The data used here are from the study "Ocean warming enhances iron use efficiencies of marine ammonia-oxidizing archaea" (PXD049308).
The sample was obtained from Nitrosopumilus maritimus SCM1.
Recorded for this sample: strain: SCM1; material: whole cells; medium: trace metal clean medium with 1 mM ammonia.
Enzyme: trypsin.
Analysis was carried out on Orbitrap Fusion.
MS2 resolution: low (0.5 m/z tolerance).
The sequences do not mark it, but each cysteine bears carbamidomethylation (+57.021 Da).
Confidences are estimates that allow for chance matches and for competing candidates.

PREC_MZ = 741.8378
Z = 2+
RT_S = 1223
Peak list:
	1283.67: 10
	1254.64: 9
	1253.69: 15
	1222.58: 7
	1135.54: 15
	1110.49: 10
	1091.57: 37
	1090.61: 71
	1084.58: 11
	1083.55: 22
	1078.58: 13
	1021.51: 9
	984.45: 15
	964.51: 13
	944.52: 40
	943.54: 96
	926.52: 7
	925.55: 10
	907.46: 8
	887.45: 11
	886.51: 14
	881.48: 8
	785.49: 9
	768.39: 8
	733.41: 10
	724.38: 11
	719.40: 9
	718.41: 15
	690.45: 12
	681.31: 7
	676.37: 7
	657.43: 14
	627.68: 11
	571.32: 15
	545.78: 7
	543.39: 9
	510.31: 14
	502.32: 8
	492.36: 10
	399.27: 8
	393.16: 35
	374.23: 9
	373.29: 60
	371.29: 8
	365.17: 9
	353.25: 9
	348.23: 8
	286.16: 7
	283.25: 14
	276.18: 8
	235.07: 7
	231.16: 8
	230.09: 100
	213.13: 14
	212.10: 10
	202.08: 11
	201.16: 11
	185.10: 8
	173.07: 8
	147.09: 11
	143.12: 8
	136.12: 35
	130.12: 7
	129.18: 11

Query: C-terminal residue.
Lysine (K)

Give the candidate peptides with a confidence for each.
1. DNYFGTQFHPEK	firm, 99%

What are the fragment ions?
- 147.09: y1
- 276.18: y2
- 373.29: y3
- 510.31: y4
- 657.43: y5
- 785.49: y6
- 886.51: y7
- 943.54: y8
- 1090.61: y9
- 545.78: y9++
- 1253.69: y10
- 230.09: b2
- 393.16: b3
- 1110.49: b9
- 129.18: y1-H2O
- 492.36: y4-H2O
- 768.39: y6-NH3
- 925.55: y8-H2O
- 212.10: b2-H2O
- 213.13: b2-NH3
- 681.31: b6-NH3
- 202.08: a2
- 365.17: a3
- 136.12: imm(Y)
- 374.23: y3 13C
- 944.52: y8 13C
- 1091.57: y9 13C
- 1254.64: y10 13C

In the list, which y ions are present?
y1, y2, y3, y4, y5, y6, y7, y8, y9 and y10.

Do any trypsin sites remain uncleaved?
Missed cleavages: none.

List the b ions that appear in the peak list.
b2, b3 and b9.

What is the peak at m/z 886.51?
You are looking at y7 at m/z 886.51, which corresponds to the last 7 residues (TQFHPEK), charge 1+.